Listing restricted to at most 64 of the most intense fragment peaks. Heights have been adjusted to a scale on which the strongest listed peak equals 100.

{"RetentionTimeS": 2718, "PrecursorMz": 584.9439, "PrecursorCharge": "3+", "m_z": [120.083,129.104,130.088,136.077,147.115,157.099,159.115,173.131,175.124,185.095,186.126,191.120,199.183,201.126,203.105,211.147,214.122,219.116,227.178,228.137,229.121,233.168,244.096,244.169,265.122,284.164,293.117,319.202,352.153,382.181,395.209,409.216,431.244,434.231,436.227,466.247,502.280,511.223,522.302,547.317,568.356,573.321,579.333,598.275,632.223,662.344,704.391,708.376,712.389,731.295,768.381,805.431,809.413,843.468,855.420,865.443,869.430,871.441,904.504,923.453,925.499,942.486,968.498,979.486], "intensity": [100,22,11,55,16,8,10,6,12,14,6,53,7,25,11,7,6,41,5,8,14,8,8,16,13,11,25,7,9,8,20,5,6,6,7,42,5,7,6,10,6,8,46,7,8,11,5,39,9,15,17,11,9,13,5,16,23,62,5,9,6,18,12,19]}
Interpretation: TMM(ox)HDVVNFDLDTAK (leaning); or TM(ox)MHDVVNFDLDTAK (doubtful)
The peaks do not settle the modification site.
From protein: Aspartate--tRNA ligase (aspS, A0ABM9V1R7) | Measured neutral mass: 1751.810 Da
Fragment assignments for the leading candidate: 120.083 [Imm-F], 129.104 [y1-H2O+], 130.088 [y1-NH3+], 147.115 [y1+], 201.126 [y2-NH3+], 319.202 [y3+], 434.231 [y4+], 547.317 [y5+], 632.223 [b5+], 662.344 [y6+], 731.295 [b6+], 809.413 [y7+], 923.453 [y8+]

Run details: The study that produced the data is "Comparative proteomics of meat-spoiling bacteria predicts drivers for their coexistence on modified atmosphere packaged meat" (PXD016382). The sample: material: bacterial cells; medium: meat simulation medium; time: exponential growth phase. Enzyme: trypsin. Instrument = Q Exactive HF-X; fragmentation = HCD.